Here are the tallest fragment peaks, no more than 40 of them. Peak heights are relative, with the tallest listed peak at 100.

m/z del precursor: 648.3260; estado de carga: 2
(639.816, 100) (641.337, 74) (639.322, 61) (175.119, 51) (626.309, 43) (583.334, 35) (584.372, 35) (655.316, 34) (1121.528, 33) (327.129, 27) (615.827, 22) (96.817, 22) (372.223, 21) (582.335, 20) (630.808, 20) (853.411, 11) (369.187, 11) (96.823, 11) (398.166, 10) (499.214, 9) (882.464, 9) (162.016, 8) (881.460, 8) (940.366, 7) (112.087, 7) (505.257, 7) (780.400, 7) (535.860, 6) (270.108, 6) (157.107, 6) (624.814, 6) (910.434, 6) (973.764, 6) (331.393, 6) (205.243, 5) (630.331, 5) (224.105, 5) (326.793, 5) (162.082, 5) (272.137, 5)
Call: [Gln->pyro-Glu]-QSAGATRPTGPNR (confidence 99%)
Calculated mass: 1294.6378 Da
Intensity explained: 60%
Measured neutral mass: 1294.637 Da
Order not fixed by the main ion series: Q1-A3, P8-T9, P11-N12
Matched peaks: y1+ +R = 175.119 | y6+ = 641.337 | b3+ +[Gln->pyro-Glu]-QSA = 270.108 | b4+ +G = 327.129 | b5+ +A = 398.166 | b6+ +T = 499.214 | b7+ +R = 655.316 | b9+ +PT = 853.411 | b10+ +G = 910.434 | b12+ +PN = 1121.528 | y1-H2O+ = 157.107 | y2-NH3+ = 272.137 | y3-NH3+ = 369.187 | y8-NH3+ = 881.460 | y10-NH3++ = 505.257 | precursor-H2O++ = 639.322 | precursor-NH3++ = 639.816 | Imm-R-NH3 = 112.087

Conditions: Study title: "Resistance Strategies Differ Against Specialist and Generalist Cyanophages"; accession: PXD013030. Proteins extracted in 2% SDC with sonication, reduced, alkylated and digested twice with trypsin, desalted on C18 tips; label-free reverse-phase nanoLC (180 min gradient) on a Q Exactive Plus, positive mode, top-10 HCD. Peptides were produced with trypsin as the protease. Tandem mass spectra were obtained by HCD.